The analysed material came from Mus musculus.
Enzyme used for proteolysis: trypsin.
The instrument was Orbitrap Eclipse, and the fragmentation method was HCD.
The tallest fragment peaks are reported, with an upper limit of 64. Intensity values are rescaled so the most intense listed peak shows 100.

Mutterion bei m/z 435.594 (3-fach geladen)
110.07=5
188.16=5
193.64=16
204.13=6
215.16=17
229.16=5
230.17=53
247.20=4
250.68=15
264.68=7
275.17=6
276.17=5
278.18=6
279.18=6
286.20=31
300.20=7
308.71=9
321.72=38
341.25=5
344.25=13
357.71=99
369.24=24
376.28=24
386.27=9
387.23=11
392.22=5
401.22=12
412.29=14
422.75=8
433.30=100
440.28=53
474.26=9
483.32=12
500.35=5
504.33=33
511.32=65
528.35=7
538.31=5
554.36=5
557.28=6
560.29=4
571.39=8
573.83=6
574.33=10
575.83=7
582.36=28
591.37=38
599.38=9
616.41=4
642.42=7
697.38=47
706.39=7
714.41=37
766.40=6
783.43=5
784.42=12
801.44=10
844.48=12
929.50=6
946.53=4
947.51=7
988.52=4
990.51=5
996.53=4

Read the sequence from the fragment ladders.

Precursor m/z = 435.594, charge = 3+, neutral mass = 1303.760 Da.

y ladder (C-terminus first), start = water + proton (19.018):
y1 376.28: +357.26 = K(+229.16)
y2 433.30: +57.02 = G
y3 504.33: +71.03 = A
y4 591.37: +87.04 = S
y5 706.39: +115.02 = D
How far from the last y ion to MH+? 598.38 = a gap (residues unknown)

b series from the N-terminal end, starting value H+ (1.007):
b1 386.27: +385.26 = R with the terminal +229.16
b3 528.35: +142.08 = perhaps A + A
b4 599.38: +71.03 = A
b5 714.41: +115.03 = D
b6 801.44: +87.03 = S
b ion 929.50: +128.06 = a gap consistent with Q, or A + G
Delta (MH+ - H2O - last b): 357.26 = K(+229.16)

Partial sequence: (+229.16)-R[gap 142.08]ADSAGK(+229.16).

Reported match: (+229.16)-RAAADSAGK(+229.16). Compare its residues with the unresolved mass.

The gap of 142.08 is AA, calculated 142.074.
Peptide mass: 1303.761 Da (calculated).

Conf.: firm
Explained peaks: 376.28 -> y1 +K(+229.16) | 433.30 -> y2 +G | 504.33 -> y3 +A | 591.37 -> y4 +S | 706.39 -> y5 +D | 386.27 -> b1 +(+229.16)-R | 193.64 -> b1²⁺ | 229.16 -> b2²⁺ +A | 528.35 -> b3 +A | 264.68 -> b3²⁺ | 599.38 -> b4 +A | 300.20 -> b4²⁺ | 714.41 -> b5 +D | 357.71 -> b5²⁺ | 801.44 -> b6 +S | 401.22 -> b6²⁺ | 929.50 -> b8 +AG | 440.28 -> b2-NH3 | 511.32 -> b3-NH3 | 582.36 -> b4-NH3 | 697.38 -> b5-NH3 | 783.43 -> b6-H2O | 784.42 -> b6-NH3 | 392.22 -> b6-H2O²⁺ | 500.35 -> a3 | 571.39 -> a4 | 230.17 -> intact tag